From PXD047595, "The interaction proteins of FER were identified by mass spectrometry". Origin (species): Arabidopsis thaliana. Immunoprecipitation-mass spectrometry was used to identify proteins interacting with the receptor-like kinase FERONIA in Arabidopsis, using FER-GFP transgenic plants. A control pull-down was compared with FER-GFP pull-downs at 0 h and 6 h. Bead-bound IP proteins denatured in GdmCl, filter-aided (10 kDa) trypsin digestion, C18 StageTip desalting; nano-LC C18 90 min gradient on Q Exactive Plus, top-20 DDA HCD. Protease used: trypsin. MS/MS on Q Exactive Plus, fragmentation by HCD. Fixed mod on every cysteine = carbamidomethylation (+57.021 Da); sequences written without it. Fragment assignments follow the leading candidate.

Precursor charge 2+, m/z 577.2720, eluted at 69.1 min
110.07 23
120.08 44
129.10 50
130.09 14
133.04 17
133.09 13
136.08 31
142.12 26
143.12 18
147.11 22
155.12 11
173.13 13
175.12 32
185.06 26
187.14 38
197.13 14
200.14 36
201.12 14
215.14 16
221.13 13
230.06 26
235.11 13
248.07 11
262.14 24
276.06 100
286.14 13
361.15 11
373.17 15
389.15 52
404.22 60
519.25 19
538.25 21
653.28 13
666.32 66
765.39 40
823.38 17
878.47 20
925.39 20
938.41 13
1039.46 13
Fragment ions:
immonium F: 120.08
a1: 133.04
y1: 175.12
a2: 248.07
b2: 276.06
a3: 361.15
b3: 389.15
y4: 404.22
y5: 519.25
y6: 666.32
y7: 765.39
y8: 878.47
Suggested sequence: CDLVFDAASR (very likely, 90%)
Molecular formula: C48H76N14O17S; Monoisotopic mass: 1152.5234 Da; Mass error: +5.3 ppm; Explained intensity: 46%; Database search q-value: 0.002; Protein: Small ribosomal subunit protein uS2c (rps2, P56797); Protein positions: 58-67; Taxon: Arabidopsis thaliana; Observed mass: 1152.529 Da; Peptide ends: one end was not made by the enzyme